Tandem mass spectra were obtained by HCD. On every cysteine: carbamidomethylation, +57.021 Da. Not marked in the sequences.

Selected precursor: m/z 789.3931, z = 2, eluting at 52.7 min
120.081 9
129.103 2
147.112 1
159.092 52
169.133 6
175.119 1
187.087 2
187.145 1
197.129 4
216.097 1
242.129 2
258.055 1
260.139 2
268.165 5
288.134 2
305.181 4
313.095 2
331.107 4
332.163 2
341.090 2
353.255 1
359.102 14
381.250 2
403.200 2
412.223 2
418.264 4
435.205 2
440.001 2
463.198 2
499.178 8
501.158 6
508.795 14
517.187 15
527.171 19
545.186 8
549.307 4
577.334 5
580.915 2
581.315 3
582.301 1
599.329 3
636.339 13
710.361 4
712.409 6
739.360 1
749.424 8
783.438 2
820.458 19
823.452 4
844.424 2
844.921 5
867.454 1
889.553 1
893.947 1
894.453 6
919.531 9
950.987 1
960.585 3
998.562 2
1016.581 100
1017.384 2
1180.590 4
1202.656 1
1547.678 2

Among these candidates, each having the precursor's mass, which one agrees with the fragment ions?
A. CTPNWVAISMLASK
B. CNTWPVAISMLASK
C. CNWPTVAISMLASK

B fits best.

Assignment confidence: 99%
Peak identities: 129.103 y(1)-H2O, 147.112 y(1), 159.092 W immonium, 169.133 int PV-CO, 197.129 int PV, 216.097 int NT, 258.055 b(2)-NH3, 260.139 int TW-CO, 268.165 int PVA, 288.134 int TW, 305.181 y(3), 332.163 int ISM, 359.102 b(3)-NH3, 381.250 int PVAI, 403.200 int AISM, 418.264 y(4), 508.795 y(10)²⁺, 545.186 b(4)-NH3, 549.307 y(5), 636.339 y(6), 749.424 y(7), 820.458 y(8), 919.531 y(9), 998.562 y(10)-H2O, 1016.581 y(10), 1202.656 y(11)